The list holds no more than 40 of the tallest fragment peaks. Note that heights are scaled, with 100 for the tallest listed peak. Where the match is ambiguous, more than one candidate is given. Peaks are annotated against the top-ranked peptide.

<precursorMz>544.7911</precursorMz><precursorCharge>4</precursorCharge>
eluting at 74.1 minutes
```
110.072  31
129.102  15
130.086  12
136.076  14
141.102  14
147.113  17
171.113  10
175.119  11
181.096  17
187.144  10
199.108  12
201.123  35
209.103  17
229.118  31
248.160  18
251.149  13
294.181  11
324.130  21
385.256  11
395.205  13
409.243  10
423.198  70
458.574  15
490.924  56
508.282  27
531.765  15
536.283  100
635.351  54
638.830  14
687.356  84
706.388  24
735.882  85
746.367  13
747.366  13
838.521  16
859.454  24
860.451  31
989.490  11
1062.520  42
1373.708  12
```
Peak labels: 147.11 is y1 | 248.16 is y2 | 1062.52 is y9 | 531.77 is y9^2 | 638.83 is y11^2 | 1373.71 is y12 | 687.36 is y12^2 | 458.57 is y12^3 | 735.88 is y13^2 | 490.92 is y13^3 | 209.10 is b2 | 324.13 is b3 | 423.20 is b4 | 536.28 is b5 | 635.35 is b6 | 706.39 is b7 | 129.10 is y1-18 | 130.09 is y1-17 | 395.21 is a4 | 171.11 is internal-VA | 181.10 is internal-PT-18 | 199.11 is internal-PT | 409.24 is internal-PPTL | 110.07 is Imm-H | 136.08 is Imm-Y
Leading candidate: HADVIVAPPTLPGRDEPYTK (confidence 99%)
Chemical formula: C98H154N26O30 | Intensity explained: 74% | Cleavages seen: 11 of 19 | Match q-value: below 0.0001 | Protein match: Calcium-activated chloride channel regulator 4 (CLCA4, Q14CN2) | Position in protein: 100-119 | Precursor neutral mass: 2175.135 Da

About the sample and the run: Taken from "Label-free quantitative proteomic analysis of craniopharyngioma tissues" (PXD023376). Organism: Homo sapiens. Recorded for this sample: material: tumor tissue; clinical group: papillary craniopharyngioma. The proteins underwent trypsin digestion. Instrument = Q Exactive Plus; fragmentation = HCD.